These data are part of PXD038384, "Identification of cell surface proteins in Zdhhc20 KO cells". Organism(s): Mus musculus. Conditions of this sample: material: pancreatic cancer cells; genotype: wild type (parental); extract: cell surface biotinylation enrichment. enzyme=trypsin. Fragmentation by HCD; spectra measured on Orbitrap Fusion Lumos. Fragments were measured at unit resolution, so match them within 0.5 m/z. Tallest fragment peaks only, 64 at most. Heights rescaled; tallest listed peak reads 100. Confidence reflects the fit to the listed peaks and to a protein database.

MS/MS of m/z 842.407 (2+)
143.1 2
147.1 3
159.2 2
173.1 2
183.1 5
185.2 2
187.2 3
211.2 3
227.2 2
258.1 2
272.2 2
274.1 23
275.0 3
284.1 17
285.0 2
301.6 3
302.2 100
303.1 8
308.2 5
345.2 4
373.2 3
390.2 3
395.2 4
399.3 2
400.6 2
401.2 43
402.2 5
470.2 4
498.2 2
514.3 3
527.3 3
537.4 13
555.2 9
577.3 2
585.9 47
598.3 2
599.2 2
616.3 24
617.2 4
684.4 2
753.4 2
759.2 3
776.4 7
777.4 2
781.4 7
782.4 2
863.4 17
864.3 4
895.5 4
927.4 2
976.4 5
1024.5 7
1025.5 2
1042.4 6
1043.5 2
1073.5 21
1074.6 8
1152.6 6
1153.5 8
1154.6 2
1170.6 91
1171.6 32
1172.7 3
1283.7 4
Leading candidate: DWVIPPISCPENEKG (confidence 0.99)
Matched intensity: 76%; Bonds covered: 7 of 14; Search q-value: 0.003; Neutral mass: 1682.799 Da; Order not fixed by the main ion series: D1-W2, C9-G15
Peaks accounted for:
m/z 159.2: imm. W
m/z 187.2: y2-NH3
m/z 274.1: a2
m/z 284.1: b2-H2O
m/z 302.2: b2
m/z 373.2: a3
m/z 401.2: b3
m/z 402.2: b3 iso1
m/z 514.3: b4
m/z 537.4: y10(2+)
m/z 585.9: y11(2+)
m/z 759.2: y7-NH3
m/z 776.4: y7
m/z 777.4: y7 iso1
m/z 863.4: y8
m/z 864.3: y8 iso1
m/z 976.4: y9
m/z 1073.5: y10
m/z 1074.6: y10 iso1
m/z 1152.6: y11-H2O
m/z 1153.5: y11-NH3
m/z 1154.6: y11-NH3 iso1
m/z 1170.6: y11
m/z 1171.6: y11 iso1
m/z 1283.7: y12